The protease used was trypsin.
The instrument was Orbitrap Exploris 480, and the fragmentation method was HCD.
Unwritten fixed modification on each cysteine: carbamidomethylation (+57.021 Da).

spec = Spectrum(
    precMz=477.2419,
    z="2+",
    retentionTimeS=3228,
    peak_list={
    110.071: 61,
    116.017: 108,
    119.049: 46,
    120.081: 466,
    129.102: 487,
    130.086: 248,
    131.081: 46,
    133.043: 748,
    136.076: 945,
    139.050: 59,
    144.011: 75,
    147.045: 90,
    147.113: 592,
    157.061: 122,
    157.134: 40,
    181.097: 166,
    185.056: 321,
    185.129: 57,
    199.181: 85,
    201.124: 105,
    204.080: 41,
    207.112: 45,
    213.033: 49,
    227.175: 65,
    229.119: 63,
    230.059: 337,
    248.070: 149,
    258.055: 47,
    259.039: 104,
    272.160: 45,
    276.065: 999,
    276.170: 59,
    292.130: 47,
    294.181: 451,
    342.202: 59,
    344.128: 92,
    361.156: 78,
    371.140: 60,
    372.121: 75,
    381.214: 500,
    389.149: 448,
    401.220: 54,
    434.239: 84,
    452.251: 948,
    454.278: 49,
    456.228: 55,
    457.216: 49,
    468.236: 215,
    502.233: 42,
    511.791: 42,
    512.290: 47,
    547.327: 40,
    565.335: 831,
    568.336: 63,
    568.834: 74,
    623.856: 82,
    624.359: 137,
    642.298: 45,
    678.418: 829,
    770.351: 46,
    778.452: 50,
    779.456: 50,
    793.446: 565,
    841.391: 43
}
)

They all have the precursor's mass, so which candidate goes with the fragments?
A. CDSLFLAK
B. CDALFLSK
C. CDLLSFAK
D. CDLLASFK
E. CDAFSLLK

Option D. Tally of matched b and y ions: 4 for A, 4 for B, 8 for C, 10 for D and 4 for E.

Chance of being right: 99%
Assigned peaks: 147.113 (y1); 294.181 (y2); 381.214 (y3); 452.251 (y4); 565.335 (y5); 678.418 (y6); 793.446 (y7); 276.065 (b2); 389.149 (b3); 502.233 (b4); 129.102 (y1-H2O); 130.086 (y1-NH3); 276.170 (y2-H2O); 434.239 (y4-H2O); 547.327 (y5-H2O); 258.055 (b2-H2O); 371.140 (b3-H2O); 642.298 (b6-H2O); 133.043 (a1); 248.070 (a2); 361.156 (a3); 468.236 (parent-H2O++); 157.134 (int. LA-CO); 185.129 (int. LA); 199.181 (int. LL-CO); 201.124 (int. DL-CO); 227.175 (int. LL); 229.119 (int. DL); 272.160 (int. LAS); 342.202 (int. DLL); 120.081 (immonium F)